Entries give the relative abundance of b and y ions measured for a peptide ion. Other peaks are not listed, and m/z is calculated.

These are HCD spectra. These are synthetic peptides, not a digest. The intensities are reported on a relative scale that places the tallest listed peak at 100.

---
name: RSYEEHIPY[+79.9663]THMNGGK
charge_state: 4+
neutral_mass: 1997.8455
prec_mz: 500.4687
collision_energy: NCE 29
mass_to_charge: [147.113,204.134,261.156,322.153,375.199,401.678,407.204,445.529,458.220,494.191,498.545,506.239,536.246,542.718,599.260,618.254,665.289,744.346,747.314,802.348,915.432,987.375,1084.428]
relInt: [5,4,5,2,8,69,2,9,12,3,5,12,16,100,12,3,46,6,4,29,6,3,3]
label: ["y1+","y2+","y3+","y6++","y4+","b6++","b3+","y11+++","b7++","y8++","b11+++","y5+","b4+","y9++","y10++","b15+++","b5+","y7+","b11++","b6+","b7+","y8+","y9+"]

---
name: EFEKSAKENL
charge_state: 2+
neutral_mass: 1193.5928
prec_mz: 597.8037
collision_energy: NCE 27
mass_to_charge: [246.145,277.118,395.227,459.748,503.282,532.256,533.282,574.320,661.352,789.446,820.420,918.489,949.463]
relInt: [30,33,16,34,20,100,43,25,72,60,22,48,30]
label: ["y2+","b2+","y7++","y8++","y4+","b9++","y9++","y5+","y6+","y7+","b7+","y8+","b8+"]

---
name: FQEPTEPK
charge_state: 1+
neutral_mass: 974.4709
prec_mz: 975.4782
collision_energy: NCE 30
mass_to_charge: [244.166,276.134,373.208,405.177,571.309,603.277,700.351,732.320]
relInt: [39,22,5,29,100,7,15,25]
label: ["y2+","b2+","y3+","b3+","y5+","b5+","y6+","b6+"]

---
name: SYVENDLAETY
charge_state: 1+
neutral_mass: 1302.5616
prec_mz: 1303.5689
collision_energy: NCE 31
mass_to_charge: [182.081,251.103,283.129,350.171,479.214,593.257,708.284,711.320,821.368,892.405,1021.447]
relInt: [9,100,14,63,38,11,51,3,10,6,1]
label: ["y1+","b2+","y2+","b3+","b4+","b5+","b6+","y6+","b7+","b8+","b9+"]

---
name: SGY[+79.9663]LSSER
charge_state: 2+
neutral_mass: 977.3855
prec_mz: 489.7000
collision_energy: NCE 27
mass_to_charge: [145.061,175.119,304.162,388.090,391.194,417.673,446.184,478.226,501.174,588.207,591.310,834.339,891.361]
relInt: [21,9,5,91,29,2,35,100,16,5,88,57,15]
label: ["b2+","y1+","y2+","b3+","y3+","y6++","y7++","y4+","b4+","b5+","y5+","y6+","y7+"]

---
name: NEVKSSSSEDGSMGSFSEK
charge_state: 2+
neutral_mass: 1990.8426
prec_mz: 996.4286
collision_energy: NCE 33
mass_to_charge: [147.113,244.093,276.155,343.161,363.187,510.256,558.288,597.288,654.309,785.350,825.352,872.382,874.886,929.403,1044.430,1063.454,1173.473,1260.505,1347.537,1434.569,1521.601,1649.696]
relInt: [12,100,6,55,24,12,17,5,25,7,28,5,28,37,13,7,7,16,21,27,42,14]
label: ["y1+","b2+","y2+","b3+","y3+","y4+","b5+","y5+","y6+","y7+","y16++","y8+","y17++","y9+","y10+","b10+","y11+","y12+","y13+","y14+","y15+","y16+"]

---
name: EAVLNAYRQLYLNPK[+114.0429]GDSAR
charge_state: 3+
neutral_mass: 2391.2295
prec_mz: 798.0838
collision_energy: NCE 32
mass_to_charge: [175.119,201.087,246.156,300.155,333.188,374.191,413.239,422.717,448.215,459.246,479.739,505.237,523.275,527.282,536.281,579.817,598.320,661.349,747.374,816.434,844.427,897.966,917.484,933.484,958.470,990.506,1030.532,1045.542,1047.048,1071.554,1096.582,1132.101,1158.627,1234.617,1321.690,1347.702,1434.774,1475.760,1548.817]
relInt: [7,46,2,28,25,3,3,100,4,2,13,34,15,2,1,6,2,2,12,5,85,15,4,21,36,55,1,10,53,16,16,2,14,9,10,2,7,1,13]
label: ["y1+","b2+","y2+","b3+","y3+","y6++","b4+","y7++","y4+","b8++","y8++","y5+","b9++","b5+","y9++","b10++","b6+","b11++","y6+","y13++","y7+","y14++","b8+","y15++","y8+","y16++","b17++","b9+","y17++","y9+","y18++","y19++","b10+","y10+","b11+","y11+","b12+","y12+","b13+"]

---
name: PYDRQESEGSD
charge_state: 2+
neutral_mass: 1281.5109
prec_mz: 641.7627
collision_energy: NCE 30
mass_to_charge: [134.045,221.077,278.098,395.180,438.696,503.217,531.728,575.244,789.353,876.385,1005.427,1022.402,1062.449,1185.465]
relInt: [34,52,31,14,25,65,100,58,58,41,69,45,48,64]
label: ["y1+","y2+","y3+","b6++","b7++","b8++","b9++","b10++","b6+","b7+","b8+","y9+","b9+","y10+"]

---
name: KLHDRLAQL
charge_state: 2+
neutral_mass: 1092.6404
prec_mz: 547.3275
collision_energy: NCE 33
mass_to_charge: [132.102,242.186,260.160,379.245,417.751,426.738,481.780,483.280,494.272,600.383,650.373,715.410,763.457,834.494,852.469,962.553,965.553]
relInt: [7,10,6,6,14,87,28,13,6,16,4,37,3,19,100,5,51]
label: ["y1+","b2+","y2+","b3+","b7++","y7++","b8++","y8++","b4+","y5+","b5+","y6+","b6+","b7+","y7+","b8+","y8+"]